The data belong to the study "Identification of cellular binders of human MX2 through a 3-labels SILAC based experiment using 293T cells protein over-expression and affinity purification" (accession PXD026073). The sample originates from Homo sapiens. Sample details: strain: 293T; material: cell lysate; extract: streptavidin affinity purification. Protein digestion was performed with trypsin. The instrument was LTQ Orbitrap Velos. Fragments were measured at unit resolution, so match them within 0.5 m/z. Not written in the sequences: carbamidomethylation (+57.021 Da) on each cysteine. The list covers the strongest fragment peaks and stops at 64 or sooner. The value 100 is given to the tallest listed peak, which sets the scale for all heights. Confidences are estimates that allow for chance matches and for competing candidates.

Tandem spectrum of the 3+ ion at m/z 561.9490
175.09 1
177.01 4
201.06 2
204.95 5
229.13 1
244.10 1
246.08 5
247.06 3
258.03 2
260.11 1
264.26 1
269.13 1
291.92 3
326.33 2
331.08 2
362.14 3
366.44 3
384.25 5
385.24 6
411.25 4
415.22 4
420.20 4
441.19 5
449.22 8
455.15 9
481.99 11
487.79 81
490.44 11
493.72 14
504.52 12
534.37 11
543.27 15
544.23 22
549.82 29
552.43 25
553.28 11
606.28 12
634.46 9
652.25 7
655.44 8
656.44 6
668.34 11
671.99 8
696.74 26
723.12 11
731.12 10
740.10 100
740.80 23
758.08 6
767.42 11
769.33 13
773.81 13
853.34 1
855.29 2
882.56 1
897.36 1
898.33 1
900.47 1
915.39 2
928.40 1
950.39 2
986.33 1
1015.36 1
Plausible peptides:
1. GFSGGMK[Label:2H(4)]DMYDQVLK[Label:2H(4)]	secure, 99%
Mods: a SILAC label on K7 and a SILAC label on K15; Elemental formula: C73H106[2H]8N18O23S2; Calculated monoisotopic mass: 1682.8248 Da; Precursor mass error: +0.2 ppm; Cleavages seen: 8 of 14; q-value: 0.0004; Stretches of unproven order: G5-D8, D11-L14
Fragment ions: 177.01 [a2]; 204.95 [b2]; 326.33 [b7-H2O^2+]; 331.08 [b4-H2O]; 385.24 [y6^2+]; 449.22 [b9-H2O^2+]; 543.27 [y14^3+]; 606.28 [y5]; 668.34 [y11^2+]; 696.74 [y12^2+]; 740.10 [y13^2+]; 767.42 [b14^2+]; 769.33 [y6]; 900.47 [y7]; 915.39 [b9]